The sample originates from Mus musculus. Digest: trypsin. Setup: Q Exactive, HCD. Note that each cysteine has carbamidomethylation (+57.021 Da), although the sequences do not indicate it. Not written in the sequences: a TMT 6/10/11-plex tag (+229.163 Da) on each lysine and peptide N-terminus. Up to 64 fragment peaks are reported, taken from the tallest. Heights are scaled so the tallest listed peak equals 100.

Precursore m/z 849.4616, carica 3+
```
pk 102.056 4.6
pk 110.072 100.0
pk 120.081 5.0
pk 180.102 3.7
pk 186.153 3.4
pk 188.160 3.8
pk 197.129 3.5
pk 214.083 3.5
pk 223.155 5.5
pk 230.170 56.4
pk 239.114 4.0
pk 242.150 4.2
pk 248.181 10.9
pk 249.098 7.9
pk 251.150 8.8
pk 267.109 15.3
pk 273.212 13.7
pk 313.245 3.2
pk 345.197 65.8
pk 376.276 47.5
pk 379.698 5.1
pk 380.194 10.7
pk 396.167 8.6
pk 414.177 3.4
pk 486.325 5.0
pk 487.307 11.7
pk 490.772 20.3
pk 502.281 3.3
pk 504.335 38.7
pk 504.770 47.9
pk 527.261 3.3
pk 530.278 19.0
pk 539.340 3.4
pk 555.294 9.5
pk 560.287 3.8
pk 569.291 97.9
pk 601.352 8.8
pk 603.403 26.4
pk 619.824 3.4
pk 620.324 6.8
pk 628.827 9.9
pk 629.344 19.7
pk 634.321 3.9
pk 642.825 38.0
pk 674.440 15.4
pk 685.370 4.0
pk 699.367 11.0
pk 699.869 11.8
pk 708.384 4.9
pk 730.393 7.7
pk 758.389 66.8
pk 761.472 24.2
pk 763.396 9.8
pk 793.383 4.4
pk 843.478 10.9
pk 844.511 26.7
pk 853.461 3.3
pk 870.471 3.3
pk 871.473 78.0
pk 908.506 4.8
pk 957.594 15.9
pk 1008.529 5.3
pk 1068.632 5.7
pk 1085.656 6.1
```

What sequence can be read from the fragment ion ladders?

Precursor m/z 849.4616 at 3+ works out to 2545.363 Da neutral mass.

From a start of water plus a proton (19.018), the y ions read from the C-terminal end:
y1 376.276: +357.258 = K(+229.16)
y2 504.335: +128.059 = Q
y3 603.403: +99.068 = V
y4 674.440: +71.037 = A
y5 761.472: +87.032 = S
y6 908.506: +147.034 = M(+15.99)
Step from the final y ion to the whole peptide (MH+): 1637.86 = a gap, left open

b ladder from the N-terminus, baseline proton = 1.007:
b1 345.197: +344.190 = tentatively D, after taking off the terminal +229.16
b3 530.278: +185.081 = maybe A + N, or G + Q; order not shown
b4 629.344: +99.066 = V
b5 758.389: +129.045 = E
b6 871.473: +113.084 = L/I
b7 1008.529: +137.056 = H

Given the precursor mass, the b ion at 1008.529 and the y ion at 908.506 break bonds that are 630.34 apart: a gap, left open

Together the steps give [gap 344.190][gap 185.081]VELH[gap 630.34]M[Oxidation]SAVQK, with each open stretch written as its mass. Any L could be I.

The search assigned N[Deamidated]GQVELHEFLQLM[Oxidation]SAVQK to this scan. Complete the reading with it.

344.190: [TMT6plex]-N[Deamidated], 344.190 by calculation
185.081: GQ, 185.080 by calculation
630.34: EFLQL, 630.338 by calculation
Its calculated mass is 2545.362 Da, and the precursor gives 2545.363.

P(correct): 99%
Peak identities:
  102.056 immonium E
  110.072 immonium H
  120.081 immonium F
  223.155 internal-LH-CO
  230.170 cleaved tag
  239.114 internal-HE-CO
  242.150 internal-LQ
  249.098 internal-HE-H2O
  251.150 internal-LH
  267.109 internal-HE
  345.197 b(1)
  376.276 y(1)
  380.194 internal-ELH
  396.167 internal-HEF-H2O
  414.177 internal-HEF
  486.325 y(2)-H2O
  487.307 y(2)-NH3
  502.281 a(3)
  504.335 y(2)
  504.770 b(7)++
  527.261 internal-LHEF
  530.278 b(3)
  560.287 b(8)-H2O++
  569.291 b(8)++
  601.352 a(4)
  603.403 y(3)
  629.344 b(4)
  642.825 b(9)++
  674.440 y(4)
  699.367 b(10)++
  699.869 b(10)++ isotope
  730.393 a(5)
  758.389 b(5)
  761.472 y(5)
  763.396 b(11)++
  843.478 a(6)
  844.511 y(6)-CH4SO
  853.461 b(6)-H2O
  871.473 b(6)
  908.506 y(6)
  957.594 y(7)-CH4SO
  1008.529 b(7)
  1085.656 y(8)-CH4SO